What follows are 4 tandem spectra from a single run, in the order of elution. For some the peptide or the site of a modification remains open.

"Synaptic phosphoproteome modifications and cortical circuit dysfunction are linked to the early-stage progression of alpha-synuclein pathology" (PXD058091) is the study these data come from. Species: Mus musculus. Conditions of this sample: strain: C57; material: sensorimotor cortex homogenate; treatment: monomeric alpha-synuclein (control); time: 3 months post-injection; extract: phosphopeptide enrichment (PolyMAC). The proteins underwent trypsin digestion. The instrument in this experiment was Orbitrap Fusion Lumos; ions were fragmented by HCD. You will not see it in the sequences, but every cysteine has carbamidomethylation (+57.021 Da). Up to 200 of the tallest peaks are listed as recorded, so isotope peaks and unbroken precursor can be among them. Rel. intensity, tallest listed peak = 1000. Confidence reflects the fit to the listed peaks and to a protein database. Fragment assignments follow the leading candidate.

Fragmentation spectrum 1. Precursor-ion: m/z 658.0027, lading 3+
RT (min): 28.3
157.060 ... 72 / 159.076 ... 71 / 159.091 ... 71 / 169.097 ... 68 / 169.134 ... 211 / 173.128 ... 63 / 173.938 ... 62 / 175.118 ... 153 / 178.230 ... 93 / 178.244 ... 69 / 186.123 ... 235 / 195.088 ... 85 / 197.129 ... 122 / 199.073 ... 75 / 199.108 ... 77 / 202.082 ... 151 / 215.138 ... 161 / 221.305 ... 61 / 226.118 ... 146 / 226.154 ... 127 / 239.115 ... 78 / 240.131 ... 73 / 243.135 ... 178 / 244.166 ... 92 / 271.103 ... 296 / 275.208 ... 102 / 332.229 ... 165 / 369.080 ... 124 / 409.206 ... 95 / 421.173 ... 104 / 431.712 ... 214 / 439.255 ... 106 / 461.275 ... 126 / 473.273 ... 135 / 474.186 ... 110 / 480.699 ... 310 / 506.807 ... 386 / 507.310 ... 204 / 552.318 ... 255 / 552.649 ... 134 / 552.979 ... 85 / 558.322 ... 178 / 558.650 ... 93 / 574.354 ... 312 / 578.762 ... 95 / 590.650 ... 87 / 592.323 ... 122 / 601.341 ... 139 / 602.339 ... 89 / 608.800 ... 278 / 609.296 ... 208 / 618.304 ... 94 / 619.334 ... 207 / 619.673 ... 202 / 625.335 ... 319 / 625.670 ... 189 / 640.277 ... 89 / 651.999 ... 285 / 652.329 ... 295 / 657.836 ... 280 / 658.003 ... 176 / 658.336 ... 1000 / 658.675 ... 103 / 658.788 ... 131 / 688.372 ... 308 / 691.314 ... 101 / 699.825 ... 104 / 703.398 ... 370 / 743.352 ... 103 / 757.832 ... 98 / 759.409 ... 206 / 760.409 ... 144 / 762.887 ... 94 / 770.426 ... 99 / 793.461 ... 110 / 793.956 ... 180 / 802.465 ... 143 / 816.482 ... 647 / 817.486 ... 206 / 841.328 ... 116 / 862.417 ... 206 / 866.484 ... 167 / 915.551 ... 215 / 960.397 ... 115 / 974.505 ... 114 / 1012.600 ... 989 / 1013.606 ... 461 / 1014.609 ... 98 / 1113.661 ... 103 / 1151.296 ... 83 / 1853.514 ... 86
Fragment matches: [(169.134, "PV-CO internal"), (186.123, "GK internal"), (197.129, "PV internal"), (199.108, "TP internal"), (202.082, "b2"), (215.138, "LE-CO internal"), (226.118, "PQ internal"), (239.115, "HT internal"), (243.135, "LE internal"), (271.103, "b3-H3PO4"), (275.208, "y2"), (332.229, "y3"), (369.080, "b3"), (421.173, "b7-H2O++"), (431.712, "b8-H3PO4++"), (439.255, "PVLE internal"), (461.275, "y4"), (480.699, "b8++"), (506.807, "y9++"), (507.310, "y9++ M+1"), (574.354, "y5"), (578.762, "b10++"), (592.323, "PQKHT internal"), (625.335, "prec-H3PO4+++"), (625.670, "prec-H3PO4+++ M+1"), (651.999, "prec-H2O+++"), (652.329, "prec-H2O+++ M+1"), (658.003, "prec+++"), (691.314, "b12-NH3++"), (699.825, "b12++"), (703.398, "y6"), (793.461, "y14-H2O++"), (793.956, "y14-NH3++"), (802.465, "y14++"), (816.482, "y7"), (817.486, "y7 M+1"), (841.328, "b7-H2O"), (862.417, "b8-H3PO4"), (915.551, "y8"), (960.397, "b8"), (1012.600, "y9"), (1013.606, "y9 M+1"), (1014.609, "y9 M+2"), (1113.661, "y10")]
Putative IDs: {"SNS[+79.9663]PQKHTPVLELEGKK": "fairly high"}

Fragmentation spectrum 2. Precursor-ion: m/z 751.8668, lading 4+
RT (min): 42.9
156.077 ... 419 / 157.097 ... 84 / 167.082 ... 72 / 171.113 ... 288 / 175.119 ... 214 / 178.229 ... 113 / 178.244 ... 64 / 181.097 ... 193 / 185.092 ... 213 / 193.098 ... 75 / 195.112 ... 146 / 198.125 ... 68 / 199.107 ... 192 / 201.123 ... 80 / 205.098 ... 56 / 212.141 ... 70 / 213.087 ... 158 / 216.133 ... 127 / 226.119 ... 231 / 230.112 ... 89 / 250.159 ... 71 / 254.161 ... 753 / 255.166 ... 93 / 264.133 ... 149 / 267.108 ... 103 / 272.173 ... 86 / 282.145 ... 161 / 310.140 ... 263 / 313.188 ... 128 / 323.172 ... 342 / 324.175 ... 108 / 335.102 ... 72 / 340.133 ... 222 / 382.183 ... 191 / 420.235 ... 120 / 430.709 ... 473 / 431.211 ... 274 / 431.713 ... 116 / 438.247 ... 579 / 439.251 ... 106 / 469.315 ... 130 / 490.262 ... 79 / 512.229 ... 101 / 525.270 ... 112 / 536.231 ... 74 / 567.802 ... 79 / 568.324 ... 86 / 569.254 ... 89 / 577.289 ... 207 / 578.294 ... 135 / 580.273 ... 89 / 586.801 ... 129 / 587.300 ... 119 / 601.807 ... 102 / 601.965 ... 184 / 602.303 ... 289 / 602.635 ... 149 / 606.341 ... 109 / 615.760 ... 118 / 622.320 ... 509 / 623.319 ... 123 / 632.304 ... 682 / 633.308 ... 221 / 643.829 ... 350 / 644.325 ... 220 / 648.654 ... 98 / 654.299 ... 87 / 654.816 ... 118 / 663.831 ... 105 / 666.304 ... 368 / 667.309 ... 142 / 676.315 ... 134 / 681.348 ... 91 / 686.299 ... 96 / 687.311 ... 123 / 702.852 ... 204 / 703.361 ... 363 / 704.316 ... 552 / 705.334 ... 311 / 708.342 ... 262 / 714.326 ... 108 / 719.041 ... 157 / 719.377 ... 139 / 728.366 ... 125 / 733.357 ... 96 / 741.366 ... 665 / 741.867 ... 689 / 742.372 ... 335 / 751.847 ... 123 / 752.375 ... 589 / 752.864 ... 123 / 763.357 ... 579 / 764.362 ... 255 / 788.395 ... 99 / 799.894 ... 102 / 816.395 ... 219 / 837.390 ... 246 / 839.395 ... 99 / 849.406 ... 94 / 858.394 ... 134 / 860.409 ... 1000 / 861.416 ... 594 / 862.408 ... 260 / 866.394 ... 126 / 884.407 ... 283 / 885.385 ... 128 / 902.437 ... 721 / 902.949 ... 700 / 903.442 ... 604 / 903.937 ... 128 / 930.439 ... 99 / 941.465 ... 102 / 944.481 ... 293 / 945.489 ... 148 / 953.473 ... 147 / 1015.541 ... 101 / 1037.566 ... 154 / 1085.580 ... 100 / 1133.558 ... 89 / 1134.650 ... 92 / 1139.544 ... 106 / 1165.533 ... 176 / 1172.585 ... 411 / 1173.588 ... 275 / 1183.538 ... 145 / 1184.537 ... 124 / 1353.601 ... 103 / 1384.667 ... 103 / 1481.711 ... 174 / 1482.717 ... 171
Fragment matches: [(156.077, "y1"), (254.161, "b2"), (255.166, "b2 M+1"), (267.108, "y2-NH3"), (310.140, "PPD internal"), (313.188, "PSK internal"), (323.172, "PPQ internal"), (324.175, "PPQ internal M+1"), (382.183, "y7++"), (430.709, "y8++"), (431.211, "y8++ M+1"), (431.713, "y8++ M+2"), (438.247, "b4-H3PO4"), (439.251, "b4-H3PO4 M+1"), (512.229, "y4"), (525.270, "PDPSK internal"), (536.231, "b4"), (569.254, "y5"), (586.801, "y11++"), (587.300, "y11++ M+1"), (601.965, "y17+++"), (602.303, "y17+++ M+1"), (602.635, "y17+++ M+2"), (606.341, "b6-H3PO4"), (622.320, "PTTPPQ internal"), (623.319, "PTTPPQ internal M+1"), (632.304, "PPQPPD internal"), (633.308, "PPQPPD internal M+1"), (666.304, "y6"), (667.309, "y6 M+1"), (676.315, "a6"), (686.299, "b6-H2O"), (704.316, "b6"), (741.366, "y14++"), (741.867, "y14++ M+1"), (742.372, "y14++ M+2"), (763.357, "y7"), (764.362, "y7 M+1"), (860.409, "y8"), (861.416, "y8 M+1"), (884.407, "b8-H2O"), (885.385, "b8-NH3"), (902.437, "y17++"), (1172.585, "y11"), (1173.588, "y11 M+1"), (1183.538, "b11-H2O"), (1184.537, "b11-H2O M+1"), (1384.667, "y13"), (1481.711, "y14"), (1482.717, "y14 M+1")]
Putative IDs: {"RPTT[+79.9663]PAPTPTTPPQPPDPSKPPPGPMQH": "low", "RPT[+79.9663]TPAPTPTTPPQPPDPSKPPPGPMQH": "very low"}

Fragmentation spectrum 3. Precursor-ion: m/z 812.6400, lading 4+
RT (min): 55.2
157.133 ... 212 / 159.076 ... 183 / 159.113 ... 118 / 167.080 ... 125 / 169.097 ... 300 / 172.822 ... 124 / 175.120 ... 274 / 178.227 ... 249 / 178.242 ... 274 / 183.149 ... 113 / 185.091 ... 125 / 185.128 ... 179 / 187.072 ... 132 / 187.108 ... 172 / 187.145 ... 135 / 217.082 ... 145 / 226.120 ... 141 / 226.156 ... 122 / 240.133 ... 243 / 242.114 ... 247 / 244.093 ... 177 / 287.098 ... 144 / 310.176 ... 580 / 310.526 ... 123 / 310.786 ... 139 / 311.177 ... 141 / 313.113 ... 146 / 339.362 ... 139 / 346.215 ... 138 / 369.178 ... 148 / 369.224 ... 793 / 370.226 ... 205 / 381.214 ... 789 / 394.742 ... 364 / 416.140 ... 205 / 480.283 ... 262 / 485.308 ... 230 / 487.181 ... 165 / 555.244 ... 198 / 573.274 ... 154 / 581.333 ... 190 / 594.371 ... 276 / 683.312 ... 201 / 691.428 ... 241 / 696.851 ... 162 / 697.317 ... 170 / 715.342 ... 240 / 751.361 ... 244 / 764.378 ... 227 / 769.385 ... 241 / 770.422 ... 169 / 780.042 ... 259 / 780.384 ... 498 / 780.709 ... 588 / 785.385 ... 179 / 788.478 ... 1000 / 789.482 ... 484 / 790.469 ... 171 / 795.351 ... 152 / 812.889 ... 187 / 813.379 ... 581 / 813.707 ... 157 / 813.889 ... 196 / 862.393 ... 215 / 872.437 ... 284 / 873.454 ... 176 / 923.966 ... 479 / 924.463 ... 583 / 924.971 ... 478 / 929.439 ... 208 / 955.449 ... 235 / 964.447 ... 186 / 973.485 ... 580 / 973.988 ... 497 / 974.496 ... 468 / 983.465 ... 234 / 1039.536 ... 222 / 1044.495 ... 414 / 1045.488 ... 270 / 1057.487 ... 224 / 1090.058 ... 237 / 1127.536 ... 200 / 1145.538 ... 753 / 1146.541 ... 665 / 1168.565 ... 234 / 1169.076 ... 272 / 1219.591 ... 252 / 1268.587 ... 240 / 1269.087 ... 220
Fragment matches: [(157.133, "a2"), (175.120, "y1"), (185.128, "b2"), (244.093, "ADG internal"), (287.098, "DGN internal"), (346.215, "y6++"), (369.224, "y3"), (370.226, "y3 M+1"), (394.742, "y7++"), (416.140, "DGNE internal"), (594.371, "y5"), (691.428, "y6"), (780.384, "y14-H3PO4++"), (788.478, "y7"), (789.482, "y7 M+1"), (923.966, "y17-H3PO4++"), (924.463, "y17-H3PO4++ M+1"), (924.971, "y17-H3PO4++ M+2"), (929.439, "y16++"), (955.449, "b10-NH3"), (964.447, "y26+++"), (983.465, "y27+++"), (1168.565, "y22-H3PO4++"), (1169.076, "y22-H3PO4++ M+1")]
Putative IDs: {"IADGNEITTGTMVSSIDS[+79.9663]EKQDSPPPKPPR": "low", "IADGNEITTGTMVSSIDSEKQDS[+79.9663]PPPKPPR": "very low", "IADGNEITTGTMVSS[+79.9663]IDSEKQDSPPPKPPR": "very low"}

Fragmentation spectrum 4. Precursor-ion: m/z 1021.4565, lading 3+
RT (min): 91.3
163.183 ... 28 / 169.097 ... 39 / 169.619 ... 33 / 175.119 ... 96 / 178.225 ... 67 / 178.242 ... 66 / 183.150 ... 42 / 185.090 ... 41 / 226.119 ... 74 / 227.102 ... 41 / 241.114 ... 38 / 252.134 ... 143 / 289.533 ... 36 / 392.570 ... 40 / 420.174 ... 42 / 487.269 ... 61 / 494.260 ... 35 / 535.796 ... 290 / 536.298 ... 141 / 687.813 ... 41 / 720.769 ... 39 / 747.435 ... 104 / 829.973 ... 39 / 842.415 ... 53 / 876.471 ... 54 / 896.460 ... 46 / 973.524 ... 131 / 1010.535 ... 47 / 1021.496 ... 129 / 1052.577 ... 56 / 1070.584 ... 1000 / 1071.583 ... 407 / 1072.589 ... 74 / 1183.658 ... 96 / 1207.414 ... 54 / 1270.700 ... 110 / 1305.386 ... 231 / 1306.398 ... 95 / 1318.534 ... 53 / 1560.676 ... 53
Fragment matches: [(169.097, "PA internal"), (175.119, "y1"), (185.090, "PS internal"), (227.102, "PE internal"), (487.269, "y9++"), (494.260, "PPEVA internal"), (535.796, "y10++"), (536.298, "y10++ M+1"), (747.435, "y7"), (876.471, "y8"), (973.524, "y9"), (1052.577, "y10-H2O"), (1070.584, "y10"), (1071.583, "y10 M+1"), (1072.589, "y10 M+2"), (1183.658, "y11"), (1207.414, "b11-H3PO4"), (1270.700, "y12"), (1305.386, "b11"), (1306.398, "b11 M+1")]
Putative IDs: {"FGQS[+79.9663]PSCACDDPATAFSLPPEVATSTLR": "medium", "FGQSPS[+79.9663]CACDDPATAFSLPPEVATSTLR": "very low"}